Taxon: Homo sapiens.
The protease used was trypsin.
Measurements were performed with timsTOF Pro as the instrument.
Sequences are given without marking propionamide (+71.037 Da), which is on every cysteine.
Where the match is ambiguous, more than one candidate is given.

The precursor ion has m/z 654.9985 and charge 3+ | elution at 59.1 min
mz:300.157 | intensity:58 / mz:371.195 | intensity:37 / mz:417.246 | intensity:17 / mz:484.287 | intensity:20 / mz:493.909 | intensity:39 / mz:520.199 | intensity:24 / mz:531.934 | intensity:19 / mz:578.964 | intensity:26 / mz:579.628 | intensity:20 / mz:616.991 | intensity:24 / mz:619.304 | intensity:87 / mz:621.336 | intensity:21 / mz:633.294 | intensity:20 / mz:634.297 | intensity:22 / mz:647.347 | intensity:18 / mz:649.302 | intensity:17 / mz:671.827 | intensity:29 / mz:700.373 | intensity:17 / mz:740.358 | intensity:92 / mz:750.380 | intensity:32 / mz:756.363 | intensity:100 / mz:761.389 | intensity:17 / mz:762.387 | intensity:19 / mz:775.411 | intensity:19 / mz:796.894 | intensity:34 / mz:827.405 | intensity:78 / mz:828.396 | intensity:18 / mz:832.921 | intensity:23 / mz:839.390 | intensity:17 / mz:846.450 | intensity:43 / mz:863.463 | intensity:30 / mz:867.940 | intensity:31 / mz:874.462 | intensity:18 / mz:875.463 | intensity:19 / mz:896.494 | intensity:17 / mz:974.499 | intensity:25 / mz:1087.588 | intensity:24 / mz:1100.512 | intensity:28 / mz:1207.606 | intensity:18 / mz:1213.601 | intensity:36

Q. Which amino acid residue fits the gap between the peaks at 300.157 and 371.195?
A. The step is 71.038; alanine (A) has residue mass 71.037 and matches it.

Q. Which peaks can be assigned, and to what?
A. 417.246 = y3 | 619.304 = y5 | 756.363 = y6 | 827.405 = y7 | 1100.512 = y9 | 1213.601 = y10 | 671.827 = y11++ | 740.358 = y12++ | 796.894 = y13++ | 867.940 = y15++ | 300.157 = b3 | 371.195 = b4 | 621.336 = b6 | 750.380 = b7 | 863.463 = b8 | 1207.606 = b11

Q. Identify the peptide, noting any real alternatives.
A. DLAALHEICVAHSDELR, probability 99%

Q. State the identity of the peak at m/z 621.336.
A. For m/z 621.336, the assignment is b6: the first 6 residues (DLAALH), charge 1+.

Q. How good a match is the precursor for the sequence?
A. Since the calculated m/z is 654.9949, the error works out to +5.5 ppm.